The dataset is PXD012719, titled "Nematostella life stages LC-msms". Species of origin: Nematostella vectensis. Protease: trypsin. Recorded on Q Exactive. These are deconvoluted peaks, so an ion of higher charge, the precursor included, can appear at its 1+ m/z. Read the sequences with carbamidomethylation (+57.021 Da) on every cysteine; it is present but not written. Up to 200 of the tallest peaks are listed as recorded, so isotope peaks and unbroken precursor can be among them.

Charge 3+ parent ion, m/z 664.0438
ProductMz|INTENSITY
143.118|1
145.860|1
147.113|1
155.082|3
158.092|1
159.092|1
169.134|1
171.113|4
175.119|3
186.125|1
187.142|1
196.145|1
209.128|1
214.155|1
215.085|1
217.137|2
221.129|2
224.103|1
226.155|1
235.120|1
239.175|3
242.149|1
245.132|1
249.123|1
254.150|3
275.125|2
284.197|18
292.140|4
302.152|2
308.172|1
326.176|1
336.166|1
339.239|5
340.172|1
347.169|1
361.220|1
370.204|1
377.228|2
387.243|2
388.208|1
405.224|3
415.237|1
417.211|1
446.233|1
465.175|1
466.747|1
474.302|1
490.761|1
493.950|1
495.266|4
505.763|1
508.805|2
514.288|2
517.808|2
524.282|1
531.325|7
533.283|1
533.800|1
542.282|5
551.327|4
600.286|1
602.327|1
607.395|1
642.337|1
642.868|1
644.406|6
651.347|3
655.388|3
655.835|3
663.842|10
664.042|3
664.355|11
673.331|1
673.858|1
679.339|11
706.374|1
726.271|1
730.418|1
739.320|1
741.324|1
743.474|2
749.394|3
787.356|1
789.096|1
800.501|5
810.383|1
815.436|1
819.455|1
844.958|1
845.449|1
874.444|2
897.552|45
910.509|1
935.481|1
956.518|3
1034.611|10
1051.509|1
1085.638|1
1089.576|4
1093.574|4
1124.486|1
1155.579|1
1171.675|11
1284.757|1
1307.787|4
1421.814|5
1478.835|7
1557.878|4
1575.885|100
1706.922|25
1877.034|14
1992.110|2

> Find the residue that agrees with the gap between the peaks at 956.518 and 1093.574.
They sit 137.056 apart, and that matches histidine (H) (residue mass 137.059).

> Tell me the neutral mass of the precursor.
The m/z less the proton mass (1.00728), all multiplied by 3, is 1989.110 Da.

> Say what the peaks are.
143.118 -> a2, 155.082 -> PG internal, 158.092 -> y1-17, 171.113 -> b2, 175.119 -> y1, 217.137 -> IM-28 internal, 235.120 -> HP internal, 245.132 -> IM internal, 254.150 -> PGV internal, 275.125 -> HH internal, 284.197 -> b3, 292.140 -> PGH internal, 302.152 -> GIM internal, 308.172 -> GHI internal, 361.220 -> y3, 387.243 -> a4, 388.208 -> HIH internal, 405.224 -> PGHI internal, 415.237 -> b4, 474.302 -> y4, 508.805 -> y10-18^2, 517.808 -> y10^2, 531.325 -> y5, 542.282 -> PGHIH internal, 644.406 -> y6, 664.042 -> precursor^3, 673.858 -> b13^2, 679.339 -> PGHIHH internal, 706.374 -> b7, 743.474 -> y7, 800.501 -> y8, 819.455 -> b8, 844.958 -> y16-18^2, 845.449 -> y16-17^2, 897.552 -> y9, 910.509 -> y17^2, 956.518 -> b9, 1034.611 -> y10, 1093.574 -> b10, 1171.675 -> y11, 1284.757 -> y12, 1421.814 -> y13, 1478.835 -> y14, 1557.878 -> y15-18, 1575.885 -> y15, 1706.922 -> y16, 1877.034 -> y18

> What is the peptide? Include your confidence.
* IGIMPGHIHHPGVIGIVSR (prob. 0.99)